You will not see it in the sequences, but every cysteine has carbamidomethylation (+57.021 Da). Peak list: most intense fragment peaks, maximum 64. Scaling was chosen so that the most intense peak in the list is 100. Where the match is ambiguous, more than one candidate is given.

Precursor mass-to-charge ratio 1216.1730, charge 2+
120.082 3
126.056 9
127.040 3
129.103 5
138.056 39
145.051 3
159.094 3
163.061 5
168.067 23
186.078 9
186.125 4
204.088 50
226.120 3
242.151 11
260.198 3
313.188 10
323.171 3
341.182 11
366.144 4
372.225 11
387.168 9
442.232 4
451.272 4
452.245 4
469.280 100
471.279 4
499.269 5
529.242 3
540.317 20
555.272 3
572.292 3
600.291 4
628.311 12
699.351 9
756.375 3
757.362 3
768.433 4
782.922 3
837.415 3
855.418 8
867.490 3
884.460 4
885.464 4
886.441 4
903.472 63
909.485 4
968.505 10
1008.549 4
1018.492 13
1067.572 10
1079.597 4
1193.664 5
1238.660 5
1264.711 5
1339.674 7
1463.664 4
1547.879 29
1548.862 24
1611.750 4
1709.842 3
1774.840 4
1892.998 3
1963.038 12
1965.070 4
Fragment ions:
  372.225 y3
  469.280 y4
  540.317 y5
  768.433 y7
  867.490 y8
  1238.660 y11
  1547.879 y14
  242.151 b3
  313.188 b4
  499.269 b5
  628.311 b6
  699.351 b7
  756.375 b8
  884.460 b9
  1193.664 b12
  782.922 b15(2+)
  1963.038 b19
  129.103 y1-18
  452.245 y4-17
  323.171 internal-PPQ
  387.168 internal-AWE
  159.094 Imm-W
  885.464 b9 isotope
Top hit: AAVAWEAGKPLVIEEVEVAPPQK 99%
Modifications: none | Chemical formula: C112H179N27O33 | Mass error: +6.4 ppm | Share of listed intensity explained: 42% | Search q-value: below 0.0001 | Order not shown by the fragments: A1-V3, P10-V12, I13-E15, E17-V18, P21-K23

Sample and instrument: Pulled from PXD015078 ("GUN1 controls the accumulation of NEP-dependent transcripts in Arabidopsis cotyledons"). The sample was prepared from Arabidopsis thaliana. Protease used: trypsin. Data were collected on Q Exactive.